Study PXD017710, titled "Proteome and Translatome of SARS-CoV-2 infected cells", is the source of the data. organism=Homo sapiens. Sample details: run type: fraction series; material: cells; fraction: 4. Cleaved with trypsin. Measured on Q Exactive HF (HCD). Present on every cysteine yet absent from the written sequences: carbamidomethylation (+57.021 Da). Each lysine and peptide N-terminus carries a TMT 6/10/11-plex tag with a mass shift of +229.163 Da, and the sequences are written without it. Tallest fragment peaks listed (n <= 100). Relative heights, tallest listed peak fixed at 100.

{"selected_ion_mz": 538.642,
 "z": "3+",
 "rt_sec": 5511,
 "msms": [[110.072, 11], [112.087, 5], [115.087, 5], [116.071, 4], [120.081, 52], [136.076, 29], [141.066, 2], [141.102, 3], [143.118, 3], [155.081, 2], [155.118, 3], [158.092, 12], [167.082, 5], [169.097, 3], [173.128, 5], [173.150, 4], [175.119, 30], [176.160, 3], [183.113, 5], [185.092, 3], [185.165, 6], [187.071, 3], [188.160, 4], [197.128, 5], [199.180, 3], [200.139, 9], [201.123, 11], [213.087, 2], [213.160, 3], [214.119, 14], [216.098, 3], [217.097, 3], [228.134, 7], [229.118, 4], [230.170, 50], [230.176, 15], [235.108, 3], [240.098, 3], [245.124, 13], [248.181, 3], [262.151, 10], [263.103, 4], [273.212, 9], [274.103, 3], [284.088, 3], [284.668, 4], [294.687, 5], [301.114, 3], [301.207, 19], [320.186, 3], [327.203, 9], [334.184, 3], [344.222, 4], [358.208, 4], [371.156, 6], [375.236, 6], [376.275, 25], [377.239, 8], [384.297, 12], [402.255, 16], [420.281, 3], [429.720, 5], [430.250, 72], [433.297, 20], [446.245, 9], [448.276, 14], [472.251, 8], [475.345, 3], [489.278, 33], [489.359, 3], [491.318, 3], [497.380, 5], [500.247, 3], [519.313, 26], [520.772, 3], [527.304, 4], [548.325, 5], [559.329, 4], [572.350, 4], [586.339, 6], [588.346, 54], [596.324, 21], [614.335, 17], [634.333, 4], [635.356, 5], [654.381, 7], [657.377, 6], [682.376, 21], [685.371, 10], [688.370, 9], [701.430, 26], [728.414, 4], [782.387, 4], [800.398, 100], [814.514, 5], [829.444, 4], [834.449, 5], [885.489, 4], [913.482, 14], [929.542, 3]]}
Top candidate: AEPSADLLVNLSR
Reliability: 0.99
Elemental formula: C67[13C]4H121N18[15N]O23 | Monoisotopic mass: 1612.8987 Da | Intensity explained: 62% | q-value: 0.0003 | Observed mass: 1612.904 Da
Identified fragments:
  112.09 immonium R-NH3
  158.09 y1-NH3
  167.08 internal-PS-H2O
  173.13 internal-LS-CO
  175.12 y1
  183.11 internal-LS-H2O
  185.09 internal-PS
  185.17 internal-LV-CO
  187.07 internal-AD
  200.14 internal-NL-CO
  201.12 internal-LS
  213.16 internal-LV
  214.12 internal-VN
  228.13 internal-NL
  229.12 internal-DL
  230.17 tag ion
  245.12 y2-NH3
  262.15 y2
  273.21 a1
  274.10 internal-SAD
  301.21 b1
  327.20 internal-LVN
  358.21 y3-NH3
  371.16 internal-PSAD
  375.24 y3
  402.26 a2
  430.25 b2
  472.25 y4-NH3
  489.28 y4
  527.30 b3
  586.34 a4
  588.35 y5
  596.32 b4-H2O
  614.34 b4
  657.38 a5
  685.37 b5
  701.43 y6
  782.39 b6-H2O
  800.40 b6
  814.51 y7
  885.49 a7
  913.48 b7
  929.54 y8